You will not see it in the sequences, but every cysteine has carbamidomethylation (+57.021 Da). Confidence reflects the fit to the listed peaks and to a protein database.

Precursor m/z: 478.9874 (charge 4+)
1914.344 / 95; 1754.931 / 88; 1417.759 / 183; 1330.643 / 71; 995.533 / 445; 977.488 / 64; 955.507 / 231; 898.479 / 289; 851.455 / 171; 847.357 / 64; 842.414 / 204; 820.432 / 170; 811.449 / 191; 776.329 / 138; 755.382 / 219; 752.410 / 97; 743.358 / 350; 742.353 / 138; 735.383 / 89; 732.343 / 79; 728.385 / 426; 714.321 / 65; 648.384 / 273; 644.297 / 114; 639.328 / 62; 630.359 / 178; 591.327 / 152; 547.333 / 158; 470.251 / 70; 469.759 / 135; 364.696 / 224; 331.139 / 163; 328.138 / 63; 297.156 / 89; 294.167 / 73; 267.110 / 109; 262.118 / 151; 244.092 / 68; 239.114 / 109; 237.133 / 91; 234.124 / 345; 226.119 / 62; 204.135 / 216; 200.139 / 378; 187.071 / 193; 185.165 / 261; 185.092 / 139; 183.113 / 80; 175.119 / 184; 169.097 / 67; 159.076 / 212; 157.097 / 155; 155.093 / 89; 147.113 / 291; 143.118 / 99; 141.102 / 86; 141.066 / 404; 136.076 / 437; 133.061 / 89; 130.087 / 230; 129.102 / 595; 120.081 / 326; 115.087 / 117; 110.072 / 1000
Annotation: y1 +K at 147.113; y4 +FRP at 547.333; y4(3+) at 183.113; y5 +T at 648.384; y6 +Y at 811.449; y7 +S at 898.479; y8 +P at 995.533; b2 +AD at 187.071; b3 +G at 244.092; b8 at 847.357; y1-H2O at 129.102; y1-NH3 at 130.087; a2 at 159.076; H immonium at 110.072; F immonium at 120.081; Y immonium at 136.076
Plausible peptides:
  ADGVTHEHAPSYTFRPK (confidence 99%)
Monoisotopic mass: 1911.9228 Da
Error: -1.2 ppm
Explained intensity: 40%

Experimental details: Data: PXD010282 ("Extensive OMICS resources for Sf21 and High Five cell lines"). Species in the dataset: Spodoptera frugiperda and Trichoplusia ni. Enzymatic digestion was performed using trypsin. Fragment peaks have been charge-reduced to 1+ wherever their charge could be determined.